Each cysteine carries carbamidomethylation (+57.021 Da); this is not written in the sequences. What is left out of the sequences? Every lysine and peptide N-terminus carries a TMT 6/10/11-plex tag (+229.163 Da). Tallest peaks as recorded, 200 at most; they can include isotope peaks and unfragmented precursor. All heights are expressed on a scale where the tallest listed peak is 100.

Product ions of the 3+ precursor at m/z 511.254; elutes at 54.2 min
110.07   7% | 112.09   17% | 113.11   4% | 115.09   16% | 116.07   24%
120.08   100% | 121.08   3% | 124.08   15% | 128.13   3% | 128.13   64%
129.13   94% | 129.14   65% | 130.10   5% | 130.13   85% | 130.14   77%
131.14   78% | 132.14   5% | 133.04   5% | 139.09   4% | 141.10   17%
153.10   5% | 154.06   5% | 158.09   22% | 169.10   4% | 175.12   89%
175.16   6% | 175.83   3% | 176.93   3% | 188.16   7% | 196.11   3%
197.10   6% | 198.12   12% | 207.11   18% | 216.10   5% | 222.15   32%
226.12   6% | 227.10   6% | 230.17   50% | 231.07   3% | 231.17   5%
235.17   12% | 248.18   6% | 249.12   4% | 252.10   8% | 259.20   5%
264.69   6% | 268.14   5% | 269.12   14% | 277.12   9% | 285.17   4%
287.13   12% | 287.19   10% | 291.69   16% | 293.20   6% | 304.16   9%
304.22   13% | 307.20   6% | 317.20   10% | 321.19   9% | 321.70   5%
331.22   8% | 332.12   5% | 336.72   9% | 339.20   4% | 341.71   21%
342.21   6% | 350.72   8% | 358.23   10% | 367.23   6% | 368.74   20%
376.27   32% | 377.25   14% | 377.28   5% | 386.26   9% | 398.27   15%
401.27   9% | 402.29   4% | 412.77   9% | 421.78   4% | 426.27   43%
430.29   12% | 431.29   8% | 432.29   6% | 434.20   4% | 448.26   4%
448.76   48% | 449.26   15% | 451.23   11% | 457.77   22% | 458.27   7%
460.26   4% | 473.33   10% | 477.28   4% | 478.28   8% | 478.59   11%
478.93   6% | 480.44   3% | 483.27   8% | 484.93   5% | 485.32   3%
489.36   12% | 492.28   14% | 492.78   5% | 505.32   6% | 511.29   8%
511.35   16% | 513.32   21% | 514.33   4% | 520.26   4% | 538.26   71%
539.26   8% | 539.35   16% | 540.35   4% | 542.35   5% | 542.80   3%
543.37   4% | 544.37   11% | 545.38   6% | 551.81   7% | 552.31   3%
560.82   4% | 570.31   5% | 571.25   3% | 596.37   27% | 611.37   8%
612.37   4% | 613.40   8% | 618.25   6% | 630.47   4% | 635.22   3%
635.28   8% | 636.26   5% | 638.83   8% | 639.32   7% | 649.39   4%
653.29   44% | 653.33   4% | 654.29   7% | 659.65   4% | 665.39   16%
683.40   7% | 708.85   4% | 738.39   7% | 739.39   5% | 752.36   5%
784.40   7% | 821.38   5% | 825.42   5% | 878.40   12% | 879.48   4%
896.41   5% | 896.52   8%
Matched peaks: 175.12 = y1, 304.16 = y2, 451.23 = y3, 226.12 = y3^2+, 538.26 = y4, 653.29 = y5, 752.36 = y6, 287.19 = b1, 222.15 = b2^2+, 613.40 = b4, 307.20 = b4^2+, 158.09 = y1-NH3, 287.13 = y2-NH3, 434.20 = y3-NH3, 635.28 = y5-H2O, 636.26 = y5-NH3, 821.38 = y7-H3PO4, 878.40 = y8-H3PO4, 426.27 = b2-NH3, 539.35 = b3-NH3, 596.37 = b4-NH3, 341.71 = b5-H3PO4^2+, 896.52 = b7-H3PO4, 448.76 = b7-H3PO4^2+, 492.28 = b8-H3PO4^2+, 259.20 = a1, 478.59 = p-H3PO4^3+, 249.12 = internal FE-CO, 277.12 = internal FE, 112.09 = imm. R-NH3, 120.08 = imm. F, 230.17 = intact tag, 128.13 = reporter ion, 128.13 = reporter ion, 129.13 = reporter ion, 129.14 = reporter ion, 130.13 = reporter ion, 130.14 = reporter ion, 131.14 = reporter ion, 121.08 = imm. F isotope, 132.14 = reporter ion isotope, 231.17 = intact tag isotope, 342.21 = b5-H3PO4^2+ isotope, 449.26 = b7-H3PO4^2+ isotope, 478.93 = p-H3PO4^3+ isotope, 492.78 = b8-H3PO4^2+ isotope, 539.26 = y4 isotope, 540.35 = b3-NH3 isotope, 654.29 = y5 isotope
Top candidate: GRLGS(ph)VDSFER
Confidence: confident, 99%
Mods: phosphorylation on S5; Monoisotopic mass: 1530.7395 Da; Backbone bonds with an ion: 9 of 10; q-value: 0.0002; Taxon: Homo sapiens; Neutral mass: 1530.740 Da; Residues whose order the peaks leave open: L3-G4

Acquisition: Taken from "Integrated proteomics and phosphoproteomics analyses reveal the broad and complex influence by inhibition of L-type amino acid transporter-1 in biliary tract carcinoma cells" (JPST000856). The sample analysed here came from Homo sapiens. The sample: strain: KKU-213; material: biliary tract cancer cells; extract: IMAC phosphopeptide enrichment. The digesting enzyme was trypsin. The data come from Q Exactive.